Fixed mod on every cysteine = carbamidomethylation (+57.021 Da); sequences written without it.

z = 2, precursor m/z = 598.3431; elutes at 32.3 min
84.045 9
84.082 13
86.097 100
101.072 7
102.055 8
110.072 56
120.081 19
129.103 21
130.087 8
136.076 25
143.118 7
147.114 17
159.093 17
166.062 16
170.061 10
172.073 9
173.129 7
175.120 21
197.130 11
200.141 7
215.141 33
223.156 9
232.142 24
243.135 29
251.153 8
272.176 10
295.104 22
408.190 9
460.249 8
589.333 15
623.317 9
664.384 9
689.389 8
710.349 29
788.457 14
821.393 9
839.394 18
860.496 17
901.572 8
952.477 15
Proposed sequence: [Formyl]-HEIVQTLSLK, 40%
Precursor neutral mass: 1194.672 Da
Peaks accounted for: 84.045 = imm. E-H2O, 84.082 = imm. K-NH3, 86.097 = imm. L/I, 101.072 = imm. Q, 102.055 = imm. E, 110.072 = imm. H, 129.103 = y1-H2O, 130.087 = y1-NH3, 147.114 = y1, 166.062 = b1, 295.104 = b2, 408.190 = b3, 589.333 = precursor-H2O 2+, 901.572 = y8

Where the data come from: Organism of origin: Homo sapiens. The protein sample was treated with trypsin for digestion. Instrument: Q Exactive HF (fragmentation by HCD).